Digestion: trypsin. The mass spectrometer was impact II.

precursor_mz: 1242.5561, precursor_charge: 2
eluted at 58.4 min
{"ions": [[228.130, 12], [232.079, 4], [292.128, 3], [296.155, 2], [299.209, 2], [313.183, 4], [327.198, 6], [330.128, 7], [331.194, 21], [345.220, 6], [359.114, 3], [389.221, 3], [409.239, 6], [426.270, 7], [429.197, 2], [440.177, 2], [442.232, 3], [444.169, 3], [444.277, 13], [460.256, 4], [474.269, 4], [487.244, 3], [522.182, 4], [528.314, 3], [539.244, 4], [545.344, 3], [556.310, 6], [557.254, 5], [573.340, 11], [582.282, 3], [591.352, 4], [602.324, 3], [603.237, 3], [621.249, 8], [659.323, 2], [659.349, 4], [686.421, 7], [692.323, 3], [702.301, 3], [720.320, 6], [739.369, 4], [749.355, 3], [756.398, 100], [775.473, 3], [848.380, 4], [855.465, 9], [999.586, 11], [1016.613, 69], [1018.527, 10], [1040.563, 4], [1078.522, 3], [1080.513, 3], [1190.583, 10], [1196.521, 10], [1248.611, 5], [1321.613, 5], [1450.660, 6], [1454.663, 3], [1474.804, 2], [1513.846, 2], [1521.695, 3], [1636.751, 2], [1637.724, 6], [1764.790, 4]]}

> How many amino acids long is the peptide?
It has 24 residues.

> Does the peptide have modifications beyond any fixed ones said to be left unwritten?
No, none.

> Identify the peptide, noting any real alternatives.
#1 GAVVDDYQDAEMGDYVPGGAEAVR (0.99)

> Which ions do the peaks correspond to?
756.398: y(8), 1018.527: y(10), 1190.583: y(12), 855.465: y(9), 330.128: internal VDD, 1450.660: y(14), 720.320: b(7), 345.220: y(3), 327.198: b(4), 557.254: b(6), 1321.613: y(13), 659.349: y(7), 1764.790: y(17), 739.369: y(8)-NH3, 539.244: b(6)-H2O, 522.182: internal DDYQ, 474.269: y(4), 848.380: b(8), 602.324: y(6), 442.232: b(5), 1521.695: y(15), 292.128: internal YQ, 444.169: internal QDAE, 692.323: a(7), 702.301: b(7)-H2O, 429.197: internal VVDD, 1636.751: y(16), 299.209: a(4)

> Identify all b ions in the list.
b4, b5, b6, b7 and b8.